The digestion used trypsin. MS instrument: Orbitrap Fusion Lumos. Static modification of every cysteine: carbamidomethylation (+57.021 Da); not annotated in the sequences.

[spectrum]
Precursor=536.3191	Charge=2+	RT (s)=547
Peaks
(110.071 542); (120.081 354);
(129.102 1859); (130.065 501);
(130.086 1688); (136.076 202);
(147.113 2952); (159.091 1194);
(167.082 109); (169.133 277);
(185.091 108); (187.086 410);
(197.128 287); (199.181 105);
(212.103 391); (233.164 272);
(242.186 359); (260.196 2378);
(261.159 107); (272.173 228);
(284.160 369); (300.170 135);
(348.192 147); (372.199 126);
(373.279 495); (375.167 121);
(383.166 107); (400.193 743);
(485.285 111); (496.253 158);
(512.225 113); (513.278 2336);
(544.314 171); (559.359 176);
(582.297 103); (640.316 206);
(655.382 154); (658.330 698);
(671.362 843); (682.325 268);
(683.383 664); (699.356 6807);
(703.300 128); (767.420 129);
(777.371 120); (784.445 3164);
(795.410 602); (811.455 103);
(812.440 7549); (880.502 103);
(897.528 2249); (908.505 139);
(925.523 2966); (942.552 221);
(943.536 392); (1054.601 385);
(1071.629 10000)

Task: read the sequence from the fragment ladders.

The precursor is at m/z 536.3191, its charge is 2+, and its neutral mass is 1070.624 Da.

Stepping through the y ions from the C-terminus, beginning from water plus a proton (19.018):
y1 147.113: +128.095 = K
y2 260.196: +113.083 = L/I
y3 373.279: +113.083 = L/I
y4 559.359: +186.080 = W
Final y -> MH+: 512.27 = an open gap

Reading the b ions from the N-terminus, with a proton (1.007) as the start:
b? 400.193: +399.186 = an open gap
b? 513.278: +113.085 = L/I
b? 699.356: +186.078 = W
b? 812.440: +113.084 = L/I
b? 925.523: +113.083 = L/I
Difference between MH+ less water and the last b ion: 128.10 = K

From these steps alone: (399.186 Da)LWLLK. L is written for L/I.

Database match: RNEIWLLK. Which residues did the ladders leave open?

399.186: RNE, 399.187 by calculation
Its calculated mass is 1070.624 Da, and the precursor gives 1070.624.

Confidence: 99%
Assignments: [(129.102, "y1-H2O"), (130.086, "y1-NH3"), (147.113, "y1"), (159.091, "imm. W"), (242.186, "y2-H2O"), (260.196, "y2"), (272.173, "internal-IW-CO"), (300.170, "internal-IW"), (372.199, "a3"), (373.279, "y3"), (383.166, "b3-NH3"), (400.193, "b3"), (485.285, "a4"), (496.253, "b4-NH3"), (513.278, "b4"), (559.359, "y4"), (671.362, "a5"), (682.325, "b5-NH3"), (699.356, "b5"), (784.445, "a6"), (795.410, "b6-NH3"), (812.440, "b6"), (897.528, "a7"), (908.505, "b7-NH3"), (925.523, "b7"), (1071.629, "precursor")]